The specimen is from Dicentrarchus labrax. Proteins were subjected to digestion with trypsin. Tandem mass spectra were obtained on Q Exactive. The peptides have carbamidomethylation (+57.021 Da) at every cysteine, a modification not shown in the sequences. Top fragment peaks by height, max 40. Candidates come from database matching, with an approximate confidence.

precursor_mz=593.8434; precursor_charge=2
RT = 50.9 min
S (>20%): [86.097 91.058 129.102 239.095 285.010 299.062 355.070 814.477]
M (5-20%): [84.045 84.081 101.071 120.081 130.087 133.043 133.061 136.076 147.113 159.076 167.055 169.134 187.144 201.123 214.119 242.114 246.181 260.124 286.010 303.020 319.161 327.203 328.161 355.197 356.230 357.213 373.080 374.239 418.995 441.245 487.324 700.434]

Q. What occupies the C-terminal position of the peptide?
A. K, lysine.

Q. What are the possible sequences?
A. TGTINNVIQVK (secure, 99%)

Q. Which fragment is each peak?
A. 84.045: Q-NH3 immonium; 84.081: K-NH3 immonium; 86.097: L/I immonium; 101.071: Q immonium; 129.102: y1-H2O; 130.087: y1-NH3; 147.113: y1; 159.076: b2; 242.114: b3-H2O; 246.181: y2; 260.124: b3; 327.203: internal NVI; 328.161: internal NNV; 355.197: b4-H2O; 356.230: y3-H2O; 357.213: y3-NH3; 374.239: y3; 441.245: internal INNV; 487.324: y4; 700.434: y6; 814.477: y7

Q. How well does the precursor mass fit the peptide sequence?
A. The theoretical m/z is 593.8431, which gives an error of +0.4 ppm.

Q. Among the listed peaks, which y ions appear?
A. y1, y2, y3, y4, y6 and y7.

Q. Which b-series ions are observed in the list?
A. b2 and b3.